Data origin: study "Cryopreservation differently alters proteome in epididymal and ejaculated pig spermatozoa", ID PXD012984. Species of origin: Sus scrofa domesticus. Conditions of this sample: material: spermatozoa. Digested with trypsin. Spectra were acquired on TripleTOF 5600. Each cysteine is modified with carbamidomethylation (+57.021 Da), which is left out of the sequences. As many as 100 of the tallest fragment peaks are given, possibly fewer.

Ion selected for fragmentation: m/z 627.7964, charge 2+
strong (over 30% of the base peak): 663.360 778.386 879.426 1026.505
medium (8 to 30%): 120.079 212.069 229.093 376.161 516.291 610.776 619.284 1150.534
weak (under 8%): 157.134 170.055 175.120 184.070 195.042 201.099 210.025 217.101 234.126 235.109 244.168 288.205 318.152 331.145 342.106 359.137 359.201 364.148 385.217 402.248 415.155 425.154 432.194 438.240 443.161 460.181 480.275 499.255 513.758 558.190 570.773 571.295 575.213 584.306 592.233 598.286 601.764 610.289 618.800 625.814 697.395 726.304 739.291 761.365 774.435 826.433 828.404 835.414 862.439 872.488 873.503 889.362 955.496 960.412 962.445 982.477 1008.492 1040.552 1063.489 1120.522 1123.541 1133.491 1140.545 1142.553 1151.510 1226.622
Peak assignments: 120.08 -> imm(F); 175.12 -> y1; 201.10 -> a2; 212.07 -> b2-NH3; 229.09 -> b2; 288.21 -> y2; 359.14 -> b3-NH3; 364.15 -> int. FTD; 376.16 -> b3; 385.22 -> y3-NH3; 402.25 -> y3; 460.18 -> b4-NH3; 499.26 -> y4-NH3; 513.76 -> y8^2; 516.29 -> y4; 570.77 -> y9^2; 575.21 -> b5-NH3; 592.23 -> b5; 618.80 -> p-H2O^2; 619.28 -> p-NH3^2; 663.36 -> y5; 739.29 -> b6; 761.37 -> y6-NH3; 778.39 -> y6; 879.43 -> y7; 1008.49 -> y8-H2O; 1026.51 -> y8; 1140.55 -> y9
Rank 1: NNFTDFNNIR
P(correct): 0.99
Not ruled out: none found
Calculated mass: 1253.5789 Da; Precursor error: -0.5 ppm; Matched intensity: 71%